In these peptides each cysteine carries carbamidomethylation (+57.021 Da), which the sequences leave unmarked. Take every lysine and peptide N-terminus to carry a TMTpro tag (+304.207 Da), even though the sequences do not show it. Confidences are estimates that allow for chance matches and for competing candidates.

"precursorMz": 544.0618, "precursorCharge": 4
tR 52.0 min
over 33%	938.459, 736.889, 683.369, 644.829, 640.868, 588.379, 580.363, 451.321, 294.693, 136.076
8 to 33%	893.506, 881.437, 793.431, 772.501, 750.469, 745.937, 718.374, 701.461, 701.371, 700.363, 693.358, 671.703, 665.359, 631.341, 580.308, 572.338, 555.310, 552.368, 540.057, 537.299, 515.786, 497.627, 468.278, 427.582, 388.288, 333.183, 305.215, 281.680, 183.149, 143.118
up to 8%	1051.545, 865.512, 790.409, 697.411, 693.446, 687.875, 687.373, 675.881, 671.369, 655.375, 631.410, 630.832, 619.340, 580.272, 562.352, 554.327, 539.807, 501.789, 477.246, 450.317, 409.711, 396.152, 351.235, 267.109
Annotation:
451.321	y1+
588.379	y2+
294.693	y2++
701.461	y3+
351.235	y3++
772.501	y4+
572.338	y7++
640.868	y8++
427.582	y8+++
697.411	y9++
745.937	y10++
497.627	y10+++
468.278	b1+
555.310	b2+
683.369	b3+
893.506	b5+
515.786	b6++
580.308	b7++
644.829	b8++
701.371	b9++
736.889	b10++
793.431	b11++
537.299	b2-H2O+
665.359	b3-H2O+
655.375	a3+
865.512	a5+
539.807	p-NH3++++
267.109	int HE
396.152	int HEE
477.246	int PLHE
136.076	imm. Y
305.215	cleaved tag
540.057	p-NH3++++ isotope
Top hit: YSQPLHEEIALHK
Confidence: 99%
Competing matches: none close
Mods: only the fixed ones
Calculated monoisotopic mass: 2172.2188 Da
Error: -0.3 ppm
Share of listed intensity explained: 70%
Bond coverage: 12 of 12
Neutral mass: 2172.218 Da

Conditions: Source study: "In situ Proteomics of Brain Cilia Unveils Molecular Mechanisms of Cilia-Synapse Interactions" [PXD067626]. Sample organism: Mus musculus. The sample: extract: streptavidin-enriched biotinylated proteins; fraction: fraction 6. enzyme=trypsin. MS/MS fragmentation: HCD.